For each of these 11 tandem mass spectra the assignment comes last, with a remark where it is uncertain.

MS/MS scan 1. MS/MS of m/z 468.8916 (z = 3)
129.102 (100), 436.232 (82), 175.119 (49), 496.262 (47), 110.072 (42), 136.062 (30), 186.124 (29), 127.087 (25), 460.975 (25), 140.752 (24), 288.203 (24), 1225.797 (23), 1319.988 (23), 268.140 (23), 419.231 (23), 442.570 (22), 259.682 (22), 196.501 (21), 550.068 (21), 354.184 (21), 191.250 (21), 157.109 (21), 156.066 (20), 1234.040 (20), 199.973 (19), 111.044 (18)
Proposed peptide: no reliable match

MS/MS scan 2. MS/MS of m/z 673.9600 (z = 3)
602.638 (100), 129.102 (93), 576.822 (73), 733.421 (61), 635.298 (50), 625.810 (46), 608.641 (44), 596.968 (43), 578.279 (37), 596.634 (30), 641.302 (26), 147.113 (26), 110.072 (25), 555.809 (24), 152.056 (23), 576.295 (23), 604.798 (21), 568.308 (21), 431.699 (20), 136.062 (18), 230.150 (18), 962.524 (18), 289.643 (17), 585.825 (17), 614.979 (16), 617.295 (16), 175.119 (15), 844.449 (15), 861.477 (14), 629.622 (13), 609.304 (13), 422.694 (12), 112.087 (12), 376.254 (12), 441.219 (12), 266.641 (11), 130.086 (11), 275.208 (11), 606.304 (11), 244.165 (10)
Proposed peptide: unidentified

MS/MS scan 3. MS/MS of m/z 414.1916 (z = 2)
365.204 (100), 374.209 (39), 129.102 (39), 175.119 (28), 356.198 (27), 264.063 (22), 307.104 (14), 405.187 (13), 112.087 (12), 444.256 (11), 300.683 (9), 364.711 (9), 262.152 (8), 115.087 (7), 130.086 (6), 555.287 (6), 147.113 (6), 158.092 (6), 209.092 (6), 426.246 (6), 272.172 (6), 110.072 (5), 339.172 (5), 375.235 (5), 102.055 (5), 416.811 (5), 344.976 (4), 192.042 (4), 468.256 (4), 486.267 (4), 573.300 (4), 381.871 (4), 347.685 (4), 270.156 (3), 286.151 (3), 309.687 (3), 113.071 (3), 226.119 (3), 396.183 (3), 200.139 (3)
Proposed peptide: KAQGT(ph)SR
Probability: 70%
Lower-ranked matches: KAQGTS(ph)R - 30%
Positional isomers that this scan does not fully resolve.
Peak annotations for the first candidate:
365.204 (100) (precursor-98^2), 374.209 (39) (none), 129.102 (39) (none), 175.119 (28) (y1), 356.198 (27) (none), 264.063 (22) (none), 307.104 (14) (none), 405.187 (13) (precursor-18^2), 112.087 (12) (immonium R-17), 444.256 (11) (none), 300.683 (9) (none), 364.711 (9) (none), 262.152 (8) (y2), 115.087 (7) (none), 130.086 (6) (none), 555.287 (6) (b6-98), 147.113 (6) (none), 158.092 (6) (y1-17), 209.092 (6) (none), 426.246 (6) (none), 272.172 (6) (none), 110.072 (5) (none), 339.172 (5) (none), 375.235 (5) (none), 102.055 (5) (none), 416.811 (5) (none), 344.976 (4) (none), 192.042 (4) (none), 468.256 (4) (b5-98), 486.267 (4) (none), 573.300 (4) (none), 381.871 (4) (none), 347.685 (4) (none), 270.156 (3) (none), 286.151 (3) (none), 309.687 (3) (none), 113.071 (3) (none), 226.119 (3) (none), 396.183 (3) (none), 200.139 (3) (b2)

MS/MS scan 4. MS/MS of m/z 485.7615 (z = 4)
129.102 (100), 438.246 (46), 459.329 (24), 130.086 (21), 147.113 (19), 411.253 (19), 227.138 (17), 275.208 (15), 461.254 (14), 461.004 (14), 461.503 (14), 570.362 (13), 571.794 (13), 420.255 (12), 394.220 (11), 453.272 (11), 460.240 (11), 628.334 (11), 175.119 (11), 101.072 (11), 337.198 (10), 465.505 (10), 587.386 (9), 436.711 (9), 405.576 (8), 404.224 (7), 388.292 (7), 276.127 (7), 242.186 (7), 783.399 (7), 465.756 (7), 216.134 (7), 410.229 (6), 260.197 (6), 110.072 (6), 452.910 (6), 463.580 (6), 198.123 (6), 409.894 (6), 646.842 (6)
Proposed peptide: unassigned

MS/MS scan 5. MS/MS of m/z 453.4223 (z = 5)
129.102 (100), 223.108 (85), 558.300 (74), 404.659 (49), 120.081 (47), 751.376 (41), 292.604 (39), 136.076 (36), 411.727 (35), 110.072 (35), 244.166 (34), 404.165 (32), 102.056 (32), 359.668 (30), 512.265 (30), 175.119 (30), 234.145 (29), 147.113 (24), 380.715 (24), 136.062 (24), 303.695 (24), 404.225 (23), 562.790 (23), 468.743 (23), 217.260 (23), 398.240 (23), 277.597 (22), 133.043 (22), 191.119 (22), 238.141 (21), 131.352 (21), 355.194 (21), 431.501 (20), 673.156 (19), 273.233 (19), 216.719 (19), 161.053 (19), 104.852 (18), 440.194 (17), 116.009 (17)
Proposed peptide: no peptide assigned

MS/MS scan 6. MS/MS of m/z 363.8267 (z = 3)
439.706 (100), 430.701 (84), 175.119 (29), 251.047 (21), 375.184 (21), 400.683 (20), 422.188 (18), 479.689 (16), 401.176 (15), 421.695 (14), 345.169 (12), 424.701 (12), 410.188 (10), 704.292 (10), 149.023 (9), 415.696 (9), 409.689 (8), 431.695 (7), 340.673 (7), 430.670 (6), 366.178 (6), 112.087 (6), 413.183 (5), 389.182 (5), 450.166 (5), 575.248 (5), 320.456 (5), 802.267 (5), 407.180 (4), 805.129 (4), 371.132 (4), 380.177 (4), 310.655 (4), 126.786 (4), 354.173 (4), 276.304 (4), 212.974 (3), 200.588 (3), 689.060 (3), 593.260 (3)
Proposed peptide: no confident match

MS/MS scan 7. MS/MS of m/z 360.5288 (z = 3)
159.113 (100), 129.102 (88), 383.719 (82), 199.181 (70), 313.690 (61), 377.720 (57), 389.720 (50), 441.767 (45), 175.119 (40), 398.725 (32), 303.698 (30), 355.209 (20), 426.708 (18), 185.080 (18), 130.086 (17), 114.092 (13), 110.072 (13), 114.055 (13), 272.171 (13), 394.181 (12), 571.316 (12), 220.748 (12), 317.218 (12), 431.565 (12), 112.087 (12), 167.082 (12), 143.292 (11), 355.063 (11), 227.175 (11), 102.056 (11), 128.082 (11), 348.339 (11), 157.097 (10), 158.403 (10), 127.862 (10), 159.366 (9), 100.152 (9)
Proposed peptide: VKGSRS(ph)LPR
Probability: 55%
Lower-ranked matches: VKGS(ph)RSLPR - 40%
Positional isomers that this scan does not fully resolve.
Peak annotations for the first candidate:
159.113 (100) (none), 129.102 (88) (none), 383.719 (82) (none), 199.181 (70) (none), 313.690 (61) (none), 377.720 (57) (y7-98^2), 389.720 (50) (none), 441.767 (45) (y8-98^2), 175.119 (40) (y1), 398.725 (32) (none), 303.698 (30) (none), 355.209 (20) (b4-17), 426.708 (18) (y7^2), 185.080 (18) (none), 130.086 (17) (none), 114.092 (13) (none), 110.072 (13) (none), 114.055 (13) (none), 272.171 (13) (y2), 394.181 (12) (none), 571.316 (12) (none), 220.748 (12) (none), 317.218 (12) (none), 431.565 (12) (none), 112.087 (12) (immonium R-17), 167.082 (12) (none), 143.292 (11) (none), 355.063 (11) (none), 227.175 (11) (none), 102.056 (11) (none), 128.082 (11) (none), 348.339 (11) (none), 157.097 (10) (none), 158.403 (10) (none), 127.862 (10) (none), 159.366 (9) (none), 100.152 (9) (none)

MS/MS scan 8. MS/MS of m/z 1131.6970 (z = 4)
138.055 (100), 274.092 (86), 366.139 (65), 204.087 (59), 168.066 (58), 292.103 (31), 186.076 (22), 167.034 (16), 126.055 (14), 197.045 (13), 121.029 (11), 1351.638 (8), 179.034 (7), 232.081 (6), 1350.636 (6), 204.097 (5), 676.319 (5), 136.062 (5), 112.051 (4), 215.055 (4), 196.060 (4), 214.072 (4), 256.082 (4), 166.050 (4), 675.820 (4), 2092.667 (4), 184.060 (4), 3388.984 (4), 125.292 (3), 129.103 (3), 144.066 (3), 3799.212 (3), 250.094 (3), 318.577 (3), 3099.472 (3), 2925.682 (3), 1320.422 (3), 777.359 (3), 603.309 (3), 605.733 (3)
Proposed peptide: not identified

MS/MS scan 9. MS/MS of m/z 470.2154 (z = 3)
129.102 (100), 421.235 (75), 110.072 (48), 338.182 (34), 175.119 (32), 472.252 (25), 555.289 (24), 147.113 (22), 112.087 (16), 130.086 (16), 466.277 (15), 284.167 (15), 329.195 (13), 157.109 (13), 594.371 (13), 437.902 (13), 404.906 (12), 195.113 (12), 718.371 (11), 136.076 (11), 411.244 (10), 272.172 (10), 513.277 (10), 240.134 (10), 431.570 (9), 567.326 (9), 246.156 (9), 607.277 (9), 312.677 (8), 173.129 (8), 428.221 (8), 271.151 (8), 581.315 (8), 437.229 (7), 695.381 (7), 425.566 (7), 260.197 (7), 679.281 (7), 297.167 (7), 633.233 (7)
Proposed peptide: no peptide assigned

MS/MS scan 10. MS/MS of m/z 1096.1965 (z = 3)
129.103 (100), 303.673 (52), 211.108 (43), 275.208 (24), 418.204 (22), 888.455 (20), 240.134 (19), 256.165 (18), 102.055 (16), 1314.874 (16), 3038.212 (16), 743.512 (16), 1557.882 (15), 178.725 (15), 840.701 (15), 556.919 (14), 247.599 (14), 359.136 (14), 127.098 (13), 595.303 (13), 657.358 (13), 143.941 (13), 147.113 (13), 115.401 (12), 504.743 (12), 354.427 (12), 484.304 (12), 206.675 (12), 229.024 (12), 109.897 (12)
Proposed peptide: no peptide assigned

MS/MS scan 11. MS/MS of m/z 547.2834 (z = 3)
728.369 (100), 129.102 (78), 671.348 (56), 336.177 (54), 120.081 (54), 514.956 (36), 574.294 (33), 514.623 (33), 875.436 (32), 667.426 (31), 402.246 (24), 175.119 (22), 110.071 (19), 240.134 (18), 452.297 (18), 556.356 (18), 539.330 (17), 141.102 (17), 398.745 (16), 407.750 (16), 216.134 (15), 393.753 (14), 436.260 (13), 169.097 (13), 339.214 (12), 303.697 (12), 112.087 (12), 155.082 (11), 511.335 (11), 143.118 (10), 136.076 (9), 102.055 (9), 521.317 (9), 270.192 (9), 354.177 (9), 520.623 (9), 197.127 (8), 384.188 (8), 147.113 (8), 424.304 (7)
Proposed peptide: RLS(ph)ISKFGPGDQVR
Probability: 90%
Lower-ranked matches: RLSIS(ph)KFGPGDQVR - 10%
Positional isomers that this scan does not fully resolve.
Peak annotations for the first candidate:
728.369 (100) (y7), 129.102 (78) (none), 671.348 (56) (y6), 336.177 (54) (y6^2), 120.081 (54) (immonium F), 514.956 (36) (precursor-98^3 M+1), 574.294 (33) (y5), 514.623 (33) (precursor-98^3), 875.436 (32) (y8), 667.426 (31) (b6-98), 402.246 (24) (y3), 175.119 (22) (y1), 110.071 (19) (none), 240.134 (18) (none), 452.297 (18) (b4-98), 556.356 (18) (none), 539.330 (17) (b5-98), 141.102 (17) (none), 398.745 (16) (none), 407.750 (16) (b7-98^2), 216.134 (15) (int SK), 393.753 (14) (none), 436.260 (13) (b8-98^2), 169.097 (13) (none), 339.214 (12) (b3-98), 303.697 (12) (none), 112.087 (12) (immonium R-17), 155.082 (11) (int GP), 511.335 (11) (none), 143.118 (10) (none), 136.076 (9) (none), 102.055 (9) (none), 521.317 (9) (none), 270.192 (9) (b2), 354.177 (9) (none), 520.623 (9) (none), 197.127 (8) (none), 384.188 (8) (none), 147.113 (8) (none), 424.304 (7) (none)

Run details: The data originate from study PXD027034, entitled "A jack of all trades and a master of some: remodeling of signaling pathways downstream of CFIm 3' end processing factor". The analysed material came from Homo sapiens. The data come from Q Exactive HF.